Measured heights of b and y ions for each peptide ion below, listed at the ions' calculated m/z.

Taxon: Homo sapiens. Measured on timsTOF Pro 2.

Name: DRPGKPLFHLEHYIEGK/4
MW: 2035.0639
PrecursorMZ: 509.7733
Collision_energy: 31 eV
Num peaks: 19
204.134 45 y2
333.177 36 y3
426.210 85 b4
438.217 94 y7++
446.261 50 y4
456.259 88 b8++
524.788 75 b9++
554.305 100 b5
563.288 87 y9++
609.324 56 y5
636.822 62 y10++
645.851 66 b11++
714.381 45 b12++
741.891 71 y12++
746.383 51 y6
852.454 36 b14++
1048.569 36 b9
1125.569 34 y9
1290.695 28 b11

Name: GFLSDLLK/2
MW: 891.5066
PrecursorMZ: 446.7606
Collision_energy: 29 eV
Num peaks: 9
260.197 14 y2
318.181 7 b3
373.281 15 y3
405.213 4 b4
488.308 31 y4
520.240 5 b5
575.340 100 y5
688.424 33 y6
835.492 5 y7

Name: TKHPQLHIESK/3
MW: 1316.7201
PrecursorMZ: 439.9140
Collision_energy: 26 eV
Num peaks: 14
363.711 7 y6++
367.209 59 b3
421.735 73 b7++
476.267 100 y8++
476.271 75 y4
478.277 98 b8++
542.799 22 b9++
544.796 63 y9++
608.844 75 y10++
613.330 18 y5
705.404 40 b6
726.414 7 y6
854.473 21 y7
951.526 43 y8

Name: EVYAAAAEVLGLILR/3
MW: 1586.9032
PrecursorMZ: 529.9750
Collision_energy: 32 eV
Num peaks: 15
392.182 51 b3
401.287 25 y3
463.219 39 b4
514.371 29 y4
534.256 32 b5
571.393 85 y5
605.293 15 b6
676.330 18 b7
684.477 100 y6
783.545 46 y7
805.373 22 b8
912.588 17 y8
983.625 25 y9
1054.662 11 y10
1125.699 25 y11

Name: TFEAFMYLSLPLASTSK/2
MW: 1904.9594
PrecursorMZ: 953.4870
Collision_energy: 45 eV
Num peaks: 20
249.123 44 b2
335.193 48 y3
378.166 58 b3
422.225 30 y4
449.203 84 b4
493.262 39 y5
596.271 78 b5
703.398 61 y7
727.312 40 b6
816.483 41 y8
890.375 36 b7
903.515 100 y9
1003.459 28 b8
1016.599 53 y10
1090.491 29 b9
1179.662 49 y11
1203.575 47 b10
1310.702 43 y12
1457.771 55 y13
1528.808 16 y14

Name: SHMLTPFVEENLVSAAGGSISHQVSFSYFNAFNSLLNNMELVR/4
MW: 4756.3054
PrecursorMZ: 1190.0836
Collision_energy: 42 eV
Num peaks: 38
274.187 97 y2
387.271 52 y3
469.223 35 b4
516.314 62 y4
570.270 100 b5
586.276 66 b10++
643.298 46 b11++
647.354 69 y5
699.840 85 b12++
725.380 55 y12++
749.374 62 b13++
760.898 67 y13++
761.397 79 y6
817.920 61 y14++
863.927 58 b16++
875.440 62 y7
891.454 60 y15++
892.438 84 b17++
964.465 51 b19++
972.985 38 y16++
988.524 58 y8
1021.007 6 b20++
1064.523 54 b21++
1101.609 34 y9
1133.552 43 y19++
1171.545 30 b10
1188.641 73 y10
1197.081 54 b23++
1246.616 38 b24++
1285.588 13 b11
1302.683 30 y11
1315.645 57 y22++
1363.666 66 b26++
1407.182 26 b27++
1415.703 55 y24++
1520.789 30 y13
1654.788 49 b31++
1655.810 33 b15

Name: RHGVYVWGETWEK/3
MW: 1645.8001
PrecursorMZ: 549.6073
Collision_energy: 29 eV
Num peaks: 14
276.155 28 y2
351.189 26 b3
450.257 45 b4
563.282 38 y4
613.320 100 b5
686.333 28 b11++
692.325 24 y5
712.389 29 b6
745.857 4 y12++
749.346 42 y6
935.426 32 y7
955.490 4 b8
1034.494 18 y8
1371.659 4 b11

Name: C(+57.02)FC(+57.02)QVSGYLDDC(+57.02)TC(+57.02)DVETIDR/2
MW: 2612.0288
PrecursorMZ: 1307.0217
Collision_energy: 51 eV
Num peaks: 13
504.278 83 y4
596.196 99 b4
695.264 99 b5
732.389 50 y6
782.296 92 b6
839.317 86 b7
1002.381 51 b8
1115.465 66 b9
1230.492 100 b10
1268.525 62 y10
1345.519 89 b11
1498.578 78 y12
1606.597 12 b13

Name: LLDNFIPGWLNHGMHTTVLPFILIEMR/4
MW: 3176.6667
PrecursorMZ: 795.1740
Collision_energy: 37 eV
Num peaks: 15
509.791 62 y8++
548.286 73 y4
603.314 69 b5
661.370 50 y5
716.398 41 b6
774.454 77 y6
921.523 54 y7
1005.027 53 y17++
1018.575 73 y8
1056.551 53 b9
1080.557 70 b19++
1131.659 100 y9
1202.617 61 b21++
1231.645 61 y21++
1259.159 62 b22++

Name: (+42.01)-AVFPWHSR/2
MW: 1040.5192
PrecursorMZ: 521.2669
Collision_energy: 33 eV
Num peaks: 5
399.210 13 y3
585.289 37 y4
682.342 100 y5
780.383 2 b6
829.410 16 y6

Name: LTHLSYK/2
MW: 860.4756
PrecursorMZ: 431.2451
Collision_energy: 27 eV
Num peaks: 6
352.198 65 b3
397.208 42 y3
510.292 63 y4
552.314 15 b5
647.351 100 y5
748.399 88 y6

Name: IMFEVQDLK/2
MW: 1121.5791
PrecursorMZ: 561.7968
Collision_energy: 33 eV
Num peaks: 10
375.224 13 y3
392.200 13 b3
503.282 19 y4
521.243 14 b4
602.351 9 y5
620.311 8 b5
731.393 34 y6
863.397 3 b7
878.462 100 y7
1009.502 24 y8

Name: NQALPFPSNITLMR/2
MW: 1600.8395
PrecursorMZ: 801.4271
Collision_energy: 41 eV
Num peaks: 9
243.109 48 b2
306.159 47 y2
314.146 100 b3
427.230 77 b4
747.418 39 y6
931.503 83 y8
1175.624 85 y10
1288.708 24 y11
1359.745 49 y12